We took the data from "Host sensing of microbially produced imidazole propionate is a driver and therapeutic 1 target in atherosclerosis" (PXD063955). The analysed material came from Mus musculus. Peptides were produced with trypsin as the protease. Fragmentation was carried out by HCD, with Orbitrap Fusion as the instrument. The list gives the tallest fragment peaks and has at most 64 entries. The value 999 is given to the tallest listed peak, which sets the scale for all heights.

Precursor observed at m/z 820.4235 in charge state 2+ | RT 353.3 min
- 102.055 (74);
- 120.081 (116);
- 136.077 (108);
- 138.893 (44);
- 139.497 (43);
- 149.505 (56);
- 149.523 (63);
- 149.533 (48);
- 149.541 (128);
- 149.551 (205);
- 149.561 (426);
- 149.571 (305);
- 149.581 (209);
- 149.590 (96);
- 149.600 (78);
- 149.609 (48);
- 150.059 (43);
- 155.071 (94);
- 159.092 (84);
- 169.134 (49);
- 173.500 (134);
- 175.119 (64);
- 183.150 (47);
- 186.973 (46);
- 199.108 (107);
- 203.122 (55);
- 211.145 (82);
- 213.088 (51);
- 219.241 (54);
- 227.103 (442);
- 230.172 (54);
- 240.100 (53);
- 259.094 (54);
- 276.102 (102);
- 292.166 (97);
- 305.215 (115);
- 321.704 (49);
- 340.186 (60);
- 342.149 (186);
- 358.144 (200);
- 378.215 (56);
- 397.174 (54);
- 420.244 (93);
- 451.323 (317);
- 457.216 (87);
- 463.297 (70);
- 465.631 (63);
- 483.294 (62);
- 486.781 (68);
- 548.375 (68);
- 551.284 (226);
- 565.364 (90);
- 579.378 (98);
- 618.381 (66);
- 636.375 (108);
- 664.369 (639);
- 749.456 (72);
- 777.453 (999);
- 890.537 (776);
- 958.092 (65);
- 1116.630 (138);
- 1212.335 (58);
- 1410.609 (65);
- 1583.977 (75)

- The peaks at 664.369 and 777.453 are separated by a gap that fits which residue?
  The peaks are 113.084 apart, matching leucine or isoleucine (L/I) with residue mass 113.084.

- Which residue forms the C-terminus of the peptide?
  Methionine, written M.

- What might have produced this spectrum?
  [TMTpro]-DMIILPEMVGSM - secure, 99%

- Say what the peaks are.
  102.055 [immonium E]; 150.059 [y1]; 276.102 [y3-H2O]; 305.215 [whole tag]; 340.186 [int LPE]; 358.144 [int PEM]; 420.244 [b1]; 457.216 [int PEMV]; 551.284 [b2]; 636.375 [a3]; 664.369 [b3]; 749.456 [a4]; 777.453 [b4]; 890.537 [b5]; 1116.630 [b7]

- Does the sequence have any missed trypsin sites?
  No, none.